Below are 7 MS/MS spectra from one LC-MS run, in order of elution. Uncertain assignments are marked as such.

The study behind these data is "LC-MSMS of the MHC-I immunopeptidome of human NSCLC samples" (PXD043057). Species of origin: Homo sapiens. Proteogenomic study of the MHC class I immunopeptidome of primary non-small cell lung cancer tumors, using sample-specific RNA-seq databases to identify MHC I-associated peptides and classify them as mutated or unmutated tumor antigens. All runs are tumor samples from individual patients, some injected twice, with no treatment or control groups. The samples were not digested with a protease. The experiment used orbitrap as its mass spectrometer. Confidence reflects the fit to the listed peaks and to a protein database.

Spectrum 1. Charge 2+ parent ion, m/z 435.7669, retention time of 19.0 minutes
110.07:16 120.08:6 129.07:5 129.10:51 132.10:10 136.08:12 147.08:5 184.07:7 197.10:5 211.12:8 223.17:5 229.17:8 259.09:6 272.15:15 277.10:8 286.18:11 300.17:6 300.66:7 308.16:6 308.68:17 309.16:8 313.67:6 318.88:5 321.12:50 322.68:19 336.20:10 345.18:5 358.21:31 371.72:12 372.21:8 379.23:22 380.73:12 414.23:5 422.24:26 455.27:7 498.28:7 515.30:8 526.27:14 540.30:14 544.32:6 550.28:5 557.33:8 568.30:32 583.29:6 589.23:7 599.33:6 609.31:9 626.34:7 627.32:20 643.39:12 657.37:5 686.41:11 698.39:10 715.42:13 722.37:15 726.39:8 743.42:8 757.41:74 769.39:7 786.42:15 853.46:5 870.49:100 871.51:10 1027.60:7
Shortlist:
* ARVQGRAL - fair
Precursor neutral mass: 869.519 Da
Fragment ions:
ion	m/z
y6	643.39
y1	132.10
b2-NH3	211.12
b4	455.27
y5	544.32

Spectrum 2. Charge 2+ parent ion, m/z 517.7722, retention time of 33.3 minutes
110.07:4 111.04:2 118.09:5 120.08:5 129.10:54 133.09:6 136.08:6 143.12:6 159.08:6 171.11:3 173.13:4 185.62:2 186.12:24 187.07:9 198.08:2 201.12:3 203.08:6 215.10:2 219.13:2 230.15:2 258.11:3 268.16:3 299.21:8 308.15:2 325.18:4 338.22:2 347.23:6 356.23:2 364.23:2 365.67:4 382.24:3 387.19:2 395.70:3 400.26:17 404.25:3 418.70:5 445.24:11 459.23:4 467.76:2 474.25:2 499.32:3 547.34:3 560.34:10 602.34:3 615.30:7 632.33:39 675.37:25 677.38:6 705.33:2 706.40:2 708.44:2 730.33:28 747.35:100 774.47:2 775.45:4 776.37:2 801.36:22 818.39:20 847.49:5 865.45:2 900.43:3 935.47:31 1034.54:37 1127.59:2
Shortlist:
* GRRFDDAVV - good
Precursor neutral mass: 1033.530 Da
Fragment ions:
ion	m/z
b6	747.35
b5	632.33
precursor	1034.54
b6-NH3	730.33
b7-NH3	801.36
b7	818.39
b5-NH3	615.30
imm(F)	120.08
y1	118.09
b6-NH3 2+	365.67
b8 2+	459.23
b8-NH3	900.43
b5-NH3 2+	308.15

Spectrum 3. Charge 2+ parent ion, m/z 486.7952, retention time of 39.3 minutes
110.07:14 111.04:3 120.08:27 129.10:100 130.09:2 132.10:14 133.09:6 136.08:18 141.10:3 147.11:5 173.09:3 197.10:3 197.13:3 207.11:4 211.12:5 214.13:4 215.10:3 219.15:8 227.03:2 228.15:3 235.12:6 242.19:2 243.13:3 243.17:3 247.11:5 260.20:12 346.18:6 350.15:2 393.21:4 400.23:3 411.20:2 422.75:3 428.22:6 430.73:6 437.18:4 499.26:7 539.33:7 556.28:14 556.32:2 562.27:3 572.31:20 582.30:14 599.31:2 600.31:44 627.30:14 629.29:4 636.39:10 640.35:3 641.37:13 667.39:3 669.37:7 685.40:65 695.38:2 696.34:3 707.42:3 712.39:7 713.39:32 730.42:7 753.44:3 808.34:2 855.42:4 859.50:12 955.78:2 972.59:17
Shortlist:
* ARAEATLKL - firm
Precursor neutral mass: 971.576 Da
Fragment ions:
ion	m/z
a7	685.40
b6	600.31
b7	713.39
a6	572.31
b6-H2O	582.30
y1	132.10
y2	260.20
b5	499.26
b4	428.22
b2-NH3	211.12
a4	400.23
y2-NH3	243.17
b2	228.15
b4-NH3	411.20
b7-H2O	695.38
y2-H2O	242.19

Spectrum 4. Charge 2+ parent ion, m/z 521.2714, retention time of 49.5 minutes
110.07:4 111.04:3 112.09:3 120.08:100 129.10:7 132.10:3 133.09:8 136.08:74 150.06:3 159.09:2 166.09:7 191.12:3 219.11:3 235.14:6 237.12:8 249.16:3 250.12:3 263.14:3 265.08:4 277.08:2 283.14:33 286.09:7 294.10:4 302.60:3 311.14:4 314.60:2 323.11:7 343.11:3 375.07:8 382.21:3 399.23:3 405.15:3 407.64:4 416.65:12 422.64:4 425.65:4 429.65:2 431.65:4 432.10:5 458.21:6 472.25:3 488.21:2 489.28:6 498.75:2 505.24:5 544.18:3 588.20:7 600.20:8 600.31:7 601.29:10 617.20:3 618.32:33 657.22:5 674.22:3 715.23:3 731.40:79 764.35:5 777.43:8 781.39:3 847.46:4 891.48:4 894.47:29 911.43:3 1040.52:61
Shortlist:
* FYLERSNL - good
Precursor neutral mass: 1040.528 Da
Fragment ions:
ion	m/z
imm(F)	120.08
y6	731.40
imm(Y)	136.08
a2	283.14
y5	618.32
y7	894.47
y5-NH3	601.29
y5-H2O	600.31
y4	489.28
b2	311.14
y1	132.10
y4-NH3	472.25
internal-LER	399.23
imm(R-NH3)	112.09

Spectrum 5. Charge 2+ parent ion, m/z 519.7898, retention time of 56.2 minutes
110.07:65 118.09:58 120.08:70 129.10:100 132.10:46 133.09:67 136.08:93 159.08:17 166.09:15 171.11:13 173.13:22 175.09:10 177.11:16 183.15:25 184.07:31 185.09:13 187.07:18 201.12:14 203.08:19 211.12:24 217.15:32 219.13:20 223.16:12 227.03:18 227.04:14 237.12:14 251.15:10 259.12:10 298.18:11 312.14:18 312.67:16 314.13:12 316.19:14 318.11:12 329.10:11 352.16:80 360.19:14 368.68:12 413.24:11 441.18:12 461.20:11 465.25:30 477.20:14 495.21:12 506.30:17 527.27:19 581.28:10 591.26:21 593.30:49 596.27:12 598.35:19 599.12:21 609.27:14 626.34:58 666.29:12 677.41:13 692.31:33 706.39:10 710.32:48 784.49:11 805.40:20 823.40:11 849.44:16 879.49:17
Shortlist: not identified
Precursor neutral mass: 1037.565 Da

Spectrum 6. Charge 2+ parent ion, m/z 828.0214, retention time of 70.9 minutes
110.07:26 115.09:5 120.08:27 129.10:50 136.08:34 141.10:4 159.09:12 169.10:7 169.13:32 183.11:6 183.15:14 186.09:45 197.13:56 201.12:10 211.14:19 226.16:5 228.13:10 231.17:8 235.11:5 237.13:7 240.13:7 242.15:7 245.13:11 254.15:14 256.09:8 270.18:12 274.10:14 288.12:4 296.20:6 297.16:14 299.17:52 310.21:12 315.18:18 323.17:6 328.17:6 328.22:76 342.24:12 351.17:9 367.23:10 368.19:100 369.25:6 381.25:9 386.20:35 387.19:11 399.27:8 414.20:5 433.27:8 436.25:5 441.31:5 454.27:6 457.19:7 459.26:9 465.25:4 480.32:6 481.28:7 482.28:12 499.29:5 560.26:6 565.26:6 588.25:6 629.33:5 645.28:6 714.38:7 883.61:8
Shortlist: unassigned
Precursor neutral mass: 1654.028 Da

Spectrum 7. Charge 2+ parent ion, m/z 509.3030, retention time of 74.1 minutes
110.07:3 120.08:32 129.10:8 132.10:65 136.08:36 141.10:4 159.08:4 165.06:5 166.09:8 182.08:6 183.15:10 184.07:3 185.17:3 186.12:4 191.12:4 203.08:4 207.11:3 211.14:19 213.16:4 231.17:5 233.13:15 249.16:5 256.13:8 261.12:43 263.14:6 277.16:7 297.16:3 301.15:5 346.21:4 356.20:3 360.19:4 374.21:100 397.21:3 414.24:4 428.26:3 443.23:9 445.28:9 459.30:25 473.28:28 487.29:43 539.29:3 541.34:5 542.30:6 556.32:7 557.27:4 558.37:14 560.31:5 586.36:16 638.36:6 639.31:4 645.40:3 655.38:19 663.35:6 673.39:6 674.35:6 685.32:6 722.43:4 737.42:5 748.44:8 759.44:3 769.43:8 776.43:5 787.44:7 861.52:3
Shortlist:
* LPYLVSNVI - firm
Precursor neutral mass: 1016.591 Da
Fragment ions:
ion	m/z
b3	374.21
y1	132.10
internal-PY	261.12
b4	487.29
imm(Y)	136.08
internal-PYLV	473.28
a4	459.30
b6-H2O	655.38
b2	211.14
b5	586.36
internal-PY-CO	233.13
a5	558.37
a2	183.15
b7-H2O	769.43
internal-YL	277.16
b7	787.44
internal-PYLVSN	674.35
b6	673.39
internal-VSN	301.15
internal-PYLVS	560.31
internal-YL-CO	249.16
y2	231.17
a3	346.21
y4-H2O	414.24
y2-H2O	213.16
b3-H2O	356.20
a7	759.44
a6	645.40